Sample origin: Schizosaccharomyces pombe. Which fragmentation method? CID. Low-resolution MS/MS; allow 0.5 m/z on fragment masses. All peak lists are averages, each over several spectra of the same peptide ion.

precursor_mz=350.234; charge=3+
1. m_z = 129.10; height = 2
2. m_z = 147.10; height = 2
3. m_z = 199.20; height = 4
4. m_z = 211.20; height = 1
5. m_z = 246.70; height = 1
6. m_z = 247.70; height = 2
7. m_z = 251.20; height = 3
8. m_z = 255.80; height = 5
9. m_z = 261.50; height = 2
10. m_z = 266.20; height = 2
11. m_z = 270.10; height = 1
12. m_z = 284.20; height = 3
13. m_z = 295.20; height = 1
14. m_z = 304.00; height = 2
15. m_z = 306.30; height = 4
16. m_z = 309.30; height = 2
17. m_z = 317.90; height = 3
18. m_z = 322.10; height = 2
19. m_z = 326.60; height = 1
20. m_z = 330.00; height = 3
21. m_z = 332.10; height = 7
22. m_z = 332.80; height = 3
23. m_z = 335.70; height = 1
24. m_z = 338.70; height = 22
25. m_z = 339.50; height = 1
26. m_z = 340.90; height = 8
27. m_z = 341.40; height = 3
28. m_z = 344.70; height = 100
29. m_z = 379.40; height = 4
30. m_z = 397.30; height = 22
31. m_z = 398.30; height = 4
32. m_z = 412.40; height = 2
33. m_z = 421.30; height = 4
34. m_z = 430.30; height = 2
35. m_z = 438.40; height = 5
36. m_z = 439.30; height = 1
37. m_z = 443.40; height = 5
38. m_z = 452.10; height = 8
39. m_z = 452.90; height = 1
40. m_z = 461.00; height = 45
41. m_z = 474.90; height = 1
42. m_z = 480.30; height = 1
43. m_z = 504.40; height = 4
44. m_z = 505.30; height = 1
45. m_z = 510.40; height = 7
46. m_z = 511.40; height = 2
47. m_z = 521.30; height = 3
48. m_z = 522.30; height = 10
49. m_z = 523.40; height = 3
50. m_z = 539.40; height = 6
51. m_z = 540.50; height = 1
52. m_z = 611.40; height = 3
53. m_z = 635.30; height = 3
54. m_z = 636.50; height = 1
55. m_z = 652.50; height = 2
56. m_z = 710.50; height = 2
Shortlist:
  KPLVTIIHK 99%
Mods: none
Bond coverage: 6 of 8
From protein: Homoisocitrate dehydrogenase (lys12, O14104)
Organism: Schizosaccharomyces pombe
Residues whose order the peaks leave open: P2-V4
Labelled peaks:
y1	147.10
y2	284.20
y3	397.30
y4	510.40
y4++	255.80
y5	611.40
y5++	306.30
y8++	461.00
b4	438.40
b5	539.40
y1-H2O	129.10
y2-H2O	266.20
b5-NH3	522.30
b8++ or y8-H2O++	452.10
precursor-H2O+++	344.70
y3 isotope	398.30
b4 isotope	439.30
y4 isotope	511.40
b5-NH3 isotope	523.40
b5 isotope	540.50